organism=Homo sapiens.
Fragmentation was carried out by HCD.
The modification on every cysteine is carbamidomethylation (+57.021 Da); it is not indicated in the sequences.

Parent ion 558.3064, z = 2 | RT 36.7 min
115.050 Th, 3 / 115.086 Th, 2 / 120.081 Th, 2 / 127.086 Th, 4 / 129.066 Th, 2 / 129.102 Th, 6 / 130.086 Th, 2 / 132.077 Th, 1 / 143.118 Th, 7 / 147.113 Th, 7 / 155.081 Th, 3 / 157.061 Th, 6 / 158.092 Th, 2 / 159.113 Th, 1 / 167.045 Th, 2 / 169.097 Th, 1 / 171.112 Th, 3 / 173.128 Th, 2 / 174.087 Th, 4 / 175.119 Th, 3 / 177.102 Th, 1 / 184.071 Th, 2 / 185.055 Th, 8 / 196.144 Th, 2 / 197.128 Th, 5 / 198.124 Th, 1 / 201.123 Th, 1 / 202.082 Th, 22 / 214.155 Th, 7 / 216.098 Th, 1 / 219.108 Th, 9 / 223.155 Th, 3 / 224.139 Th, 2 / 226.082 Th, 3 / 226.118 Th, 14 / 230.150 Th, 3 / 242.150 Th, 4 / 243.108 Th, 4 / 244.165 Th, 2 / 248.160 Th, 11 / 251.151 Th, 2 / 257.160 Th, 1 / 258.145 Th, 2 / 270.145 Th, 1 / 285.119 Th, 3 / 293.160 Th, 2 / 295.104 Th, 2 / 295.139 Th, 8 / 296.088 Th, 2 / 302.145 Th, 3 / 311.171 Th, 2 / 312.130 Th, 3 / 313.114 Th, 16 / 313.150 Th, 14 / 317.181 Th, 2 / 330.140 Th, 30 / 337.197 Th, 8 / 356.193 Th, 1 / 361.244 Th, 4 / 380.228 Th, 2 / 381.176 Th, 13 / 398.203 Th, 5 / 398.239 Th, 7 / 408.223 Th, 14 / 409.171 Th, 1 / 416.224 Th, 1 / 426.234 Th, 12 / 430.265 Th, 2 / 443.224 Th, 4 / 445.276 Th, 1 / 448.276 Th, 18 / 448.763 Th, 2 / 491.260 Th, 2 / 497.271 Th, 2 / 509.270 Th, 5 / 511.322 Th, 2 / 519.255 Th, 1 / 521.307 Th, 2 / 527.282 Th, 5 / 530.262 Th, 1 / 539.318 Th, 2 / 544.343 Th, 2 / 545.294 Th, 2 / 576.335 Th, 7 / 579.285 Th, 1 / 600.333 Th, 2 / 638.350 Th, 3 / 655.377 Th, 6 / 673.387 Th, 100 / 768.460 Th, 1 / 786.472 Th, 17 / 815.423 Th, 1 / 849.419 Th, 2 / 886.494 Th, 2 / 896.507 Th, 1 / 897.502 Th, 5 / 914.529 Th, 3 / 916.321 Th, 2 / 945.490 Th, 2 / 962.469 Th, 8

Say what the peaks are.
  673.387 y(6)
  330.140 b(3)
  202.082 b(2)
  448.276 y(4)
  786.472 y(7)
  313.114 b(3)-NH3
  313.150 internal PQS
  226.118 internal PQ
  426.234 internal LPQS
  248.160 y(2)
  337.197 y(6) 2+
  295.139 internal PQS-H2O
  185.055 b(2)-NH3
  214.155 internal QL-CO
  576.335 y(5)
  147.113 y(1)
  129.102 y(1)-H2O
  655.377 y(6)-H2O
  897.502 y(8)-NH3
  527.282 internal PQSIT
  443.224 b(4)
  242.150 internal QL
  243.108 internal NQ
  174.087 a(2)
  361.244 y(3)
  312.130 b(3)-H2O
  914.529 y(8)
  302.145 a(3)
  230.150 y(2)-H2O
  130.086 y(1)-NH3
  448.763 y(8)-H2O 2+
  430.265 y(4)-H2O
  184.071 b(2)-H2O
  173.128 internal SI-CO
  356.193 internal NQL
  216.098 internal QS
  198.124 internal PQ-CO
  768.460 y(7)-H2O
  201.123 internal SI

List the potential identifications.
- SNQLPQSITK, probability 99%

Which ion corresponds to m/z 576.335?
m/z 576.335 is y(5): the last 5 residues (QSITK), charge 1+.

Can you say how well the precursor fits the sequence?
Calculated m/z 558.3064 implies an error of 0.0 ppm.